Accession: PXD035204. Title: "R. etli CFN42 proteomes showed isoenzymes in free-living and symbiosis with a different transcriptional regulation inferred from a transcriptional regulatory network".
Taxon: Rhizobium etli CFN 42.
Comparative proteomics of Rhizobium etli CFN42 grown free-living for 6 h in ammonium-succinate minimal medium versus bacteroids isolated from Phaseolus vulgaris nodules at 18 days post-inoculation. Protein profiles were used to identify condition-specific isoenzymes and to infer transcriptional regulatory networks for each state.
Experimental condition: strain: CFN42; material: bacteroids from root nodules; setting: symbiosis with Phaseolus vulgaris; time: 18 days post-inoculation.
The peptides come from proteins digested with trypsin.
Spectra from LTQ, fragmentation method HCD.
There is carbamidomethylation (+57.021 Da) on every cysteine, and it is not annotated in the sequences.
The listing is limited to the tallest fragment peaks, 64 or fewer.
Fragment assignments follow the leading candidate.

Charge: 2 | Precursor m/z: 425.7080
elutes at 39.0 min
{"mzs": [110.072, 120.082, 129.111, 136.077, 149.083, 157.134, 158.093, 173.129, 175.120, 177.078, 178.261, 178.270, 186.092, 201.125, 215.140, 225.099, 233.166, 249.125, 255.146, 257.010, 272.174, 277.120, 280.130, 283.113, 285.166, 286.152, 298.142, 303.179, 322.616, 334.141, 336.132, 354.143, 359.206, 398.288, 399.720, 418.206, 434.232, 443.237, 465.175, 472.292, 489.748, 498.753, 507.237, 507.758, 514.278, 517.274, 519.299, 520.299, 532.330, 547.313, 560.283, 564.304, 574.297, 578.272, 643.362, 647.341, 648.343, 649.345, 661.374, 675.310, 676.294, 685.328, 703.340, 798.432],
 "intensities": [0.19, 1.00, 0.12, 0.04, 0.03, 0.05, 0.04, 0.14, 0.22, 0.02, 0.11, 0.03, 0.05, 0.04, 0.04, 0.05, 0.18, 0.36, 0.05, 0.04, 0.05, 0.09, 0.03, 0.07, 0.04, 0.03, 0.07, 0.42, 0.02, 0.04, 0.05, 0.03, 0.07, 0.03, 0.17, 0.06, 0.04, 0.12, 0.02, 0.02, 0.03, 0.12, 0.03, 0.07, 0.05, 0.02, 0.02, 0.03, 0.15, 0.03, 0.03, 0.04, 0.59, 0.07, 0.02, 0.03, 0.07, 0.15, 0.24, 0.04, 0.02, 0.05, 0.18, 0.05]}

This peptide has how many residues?
Its length is 7 residues.

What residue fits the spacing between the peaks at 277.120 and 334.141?
The gap equals 57.021 and corresponds to glycine (G), which has a residue mass of 57.021.

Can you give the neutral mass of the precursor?
M = (m/z − 1.00728) × 2 = 849.401 Da.

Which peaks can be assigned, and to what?
y1 +R: 175.120
y2 +Q: 303.179
y3 +D: 418.206
y4 +V: 517.274
y5 +G: 574.297
y6 +E: 703.340
b2 +FE: 277.120
b3 +G: 334.141
b6 +VDQ: 676.294
y1-NH3: 158.093
y2-H2O: 285.166
y2-NH3: 286.152
y6-H2O: 685.328
a2: 249.125
imm. F: 120.082

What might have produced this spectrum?
FEGVDQR
Probability correct: 99%

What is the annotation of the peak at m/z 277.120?
m/z 277.120 is due to b2, that is, the first 2 residues (FE), charge 1+.